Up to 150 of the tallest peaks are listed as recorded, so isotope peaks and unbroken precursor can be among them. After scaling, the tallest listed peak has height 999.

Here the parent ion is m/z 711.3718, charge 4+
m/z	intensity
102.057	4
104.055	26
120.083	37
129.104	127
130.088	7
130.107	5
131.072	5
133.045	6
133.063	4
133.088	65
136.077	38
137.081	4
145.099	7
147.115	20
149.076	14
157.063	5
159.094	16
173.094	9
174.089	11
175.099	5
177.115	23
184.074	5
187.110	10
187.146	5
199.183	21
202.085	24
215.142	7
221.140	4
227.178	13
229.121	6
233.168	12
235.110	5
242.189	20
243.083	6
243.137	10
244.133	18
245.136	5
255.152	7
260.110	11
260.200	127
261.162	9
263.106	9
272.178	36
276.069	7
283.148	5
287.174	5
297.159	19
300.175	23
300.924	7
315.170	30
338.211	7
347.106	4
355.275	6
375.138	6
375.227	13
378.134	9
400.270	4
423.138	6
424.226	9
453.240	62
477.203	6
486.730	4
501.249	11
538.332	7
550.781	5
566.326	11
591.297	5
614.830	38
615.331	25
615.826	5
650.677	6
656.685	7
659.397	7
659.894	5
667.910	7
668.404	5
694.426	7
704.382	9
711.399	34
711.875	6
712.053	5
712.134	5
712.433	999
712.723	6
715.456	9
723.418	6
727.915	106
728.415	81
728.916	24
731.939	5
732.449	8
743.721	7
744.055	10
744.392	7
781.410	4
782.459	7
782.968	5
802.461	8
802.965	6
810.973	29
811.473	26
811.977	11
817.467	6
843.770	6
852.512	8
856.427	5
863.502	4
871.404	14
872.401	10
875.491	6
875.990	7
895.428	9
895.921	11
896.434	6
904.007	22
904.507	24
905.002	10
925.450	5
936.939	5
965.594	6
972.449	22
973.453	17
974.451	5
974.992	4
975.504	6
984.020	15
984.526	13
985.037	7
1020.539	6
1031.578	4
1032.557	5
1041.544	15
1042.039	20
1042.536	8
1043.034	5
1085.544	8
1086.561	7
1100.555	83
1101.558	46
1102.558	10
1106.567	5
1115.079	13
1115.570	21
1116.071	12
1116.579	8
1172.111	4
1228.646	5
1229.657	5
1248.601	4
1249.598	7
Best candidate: NSIWLFDC(+57.02)GEGTQQQILHTTLKPR
Match confidence: 99%
Also possible: none close
Mods: carbamidomethylation on C8 | Elemental formula: C125H196N36O38S | Calculated monoisotopic mass: 2841.4232 Da | Precursor mass error: +12.3 ppm | Matched intensity: 18% | Cleavages seen: 17 of 23 | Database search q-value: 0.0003 | Protein: Ribonuclease Z (rnz, A0AAW9K7B1) | Organism: Carnobacterium maltaromaticum | Neutral mass: 2841.458 Da
Identified fragments:
y2 272.178
y3 400.270
y6 715.456
y7 852.512
y8 965.594
y11++ 667.910
y12++ 731.939
y13++ 782.459
y14++ 810.973
y15++ 875.491
y16++ 904.007
y17++ 984.020
y18++ 1041.544
y19++ 1115.079
y19+++ 743.721
y20+++ 781.410
b2 202.085
b3 315.170
b4 501.249
y2-NH3 255.152
y11-NH3++ 659.397
y12-NH3++ 723.418
y14-NH3++ 802.461
y17-NH3++ 975.504
y19-NH3++ 1106.567
b2-H2O 184.074
b3-H2O 297.159
a2 174.089
a3 287.174
C(+57.02)GE internal 347.106
FDC(+57.02) internal 423.138
Imm-E 102.057
Imm-F 120.083
Imm-C(cam) 133.045
Imm-W 159.094
y11-NH3++ iso1 659.894
y19+++ iso1 744.055
y19+++ iso2 744.392
y13++ iso1 782.968
y14-NH3++ iso1 802.965
y14++ iso1 811.473
y14++ iso2 811.977
y15++ iso1 875.990
y16++ iso1 904.507
y16++ iso2 905.002
y17++ iso1 984.526
y18++ iso1 1042.039
y18++ iso2 1042.536
y18++ iso3 1043.034
Looks chimeric with: MQDFDVFYLTGTDEHGQK, charge 3, m/z 710.99; its peaks: y1 147.115, b2 260.110, b3 375.138, y8 871.404, y9 972.449, y11 1248.601

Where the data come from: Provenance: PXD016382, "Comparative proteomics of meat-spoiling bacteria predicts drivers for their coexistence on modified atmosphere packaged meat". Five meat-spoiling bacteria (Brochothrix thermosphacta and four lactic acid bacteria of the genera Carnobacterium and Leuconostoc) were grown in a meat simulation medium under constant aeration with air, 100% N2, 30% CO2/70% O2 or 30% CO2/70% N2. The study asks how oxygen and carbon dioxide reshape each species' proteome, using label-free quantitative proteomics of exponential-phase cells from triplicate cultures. Sample conditions: material: bacterial cells; medium: meat simulation medium; time: exponential growth phase. For digestion, trypsin was used. Mass spectrometer: Q Exactive HF-X. Fragmentation method: HCD.